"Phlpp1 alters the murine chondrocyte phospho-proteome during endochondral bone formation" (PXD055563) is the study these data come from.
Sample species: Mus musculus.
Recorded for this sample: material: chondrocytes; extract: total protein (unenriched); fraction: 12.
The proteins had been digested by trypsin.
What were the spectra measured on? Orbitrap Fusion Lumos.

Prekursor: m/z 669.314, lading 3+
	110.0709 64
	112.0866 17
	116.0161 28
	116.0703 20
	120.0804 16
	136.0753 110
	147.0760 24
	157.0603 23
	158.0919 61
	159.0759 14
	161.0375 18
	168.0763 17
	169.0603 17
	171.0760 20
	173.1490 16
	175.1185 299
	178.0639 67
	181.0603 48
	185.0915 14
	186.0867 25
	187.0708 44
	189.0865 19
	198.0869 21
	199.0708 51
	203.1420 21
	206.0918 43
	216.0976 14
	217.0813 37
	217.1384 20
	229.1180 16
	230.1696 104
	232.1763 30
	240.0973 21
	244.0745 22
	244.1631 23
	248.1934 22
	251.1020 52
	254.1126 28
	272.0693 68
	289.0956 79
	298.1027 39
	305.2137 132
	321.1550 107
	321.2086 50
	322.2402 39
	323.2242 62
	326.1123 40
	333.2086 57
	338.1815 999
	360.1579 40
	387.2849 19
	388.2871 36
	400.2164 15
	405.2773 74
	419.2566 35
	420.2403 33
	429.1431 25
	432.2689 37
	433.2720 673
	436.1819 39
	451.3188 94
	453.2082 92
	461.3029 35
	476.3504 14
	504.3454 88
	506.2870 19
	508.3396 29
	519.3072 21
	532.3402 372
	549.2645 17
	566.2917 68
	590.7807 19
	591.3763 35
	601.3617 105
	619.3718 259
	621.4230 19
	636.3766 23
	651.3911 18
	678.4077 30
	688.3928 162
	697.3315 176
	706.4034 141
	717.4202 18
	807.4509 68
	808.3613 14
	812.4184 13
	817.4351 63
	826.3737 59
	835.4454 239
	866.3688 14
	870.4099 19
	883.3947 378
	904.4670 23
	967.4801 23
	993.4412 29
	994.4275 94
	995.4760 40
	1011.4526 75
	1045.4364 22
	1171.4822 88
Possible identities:
- [+304.2071]-QVSSEC[+57.0215]QGEMLDYR (firm)
Molecular formula: C76[13C]7H133N21[15N]2O30S2
Species: Mus musculus
Neutral mass: 2004.920 Da
Residues whose order the peaks leave open: none
Assigned peaks:
ion	m/z
y1	175.1185
y2	338.1815
y3	453.2082
y4	566.2917
y5	697.3315
y6	826.3737
y7	883.3947
y8	1011.4526
y9	1171.4822
b1	433.2720
b2	532.3402
b3	619.3718
b4	706.4034
b5	835.4454
b6	995.4760
y1-NH3	158.0919
y2-NH3	321.1550
y3-NH3	436.1819
y4-NH3	549.2645
y6-H2O	808.3613
y7-NH3	866.3688
y8-H2O	993.4412
y8-NH3	994.4275
b3-H2O	601.3617
b4-H2O	688.3928
b5-H2O	817.4351
a1	405.2773
a2	504.3454
a3	591.3763
a4	678.4077
a5	807.4509
a6	967.4801
internal GE-CO	159.0759
internal GE-H2O	169.0603
internal QG	186.0867
internal GE	187.0708
internal SE-CO	189.0865
internal SE-H2O	199.0708
internal SE	217.0813
internal LD	229.1180
internal C[+57.0215]Q	289.0956
internal MLD	360.1579
imm R-NH3	112.0866
imm Y	136.0753
whole tag	305.2137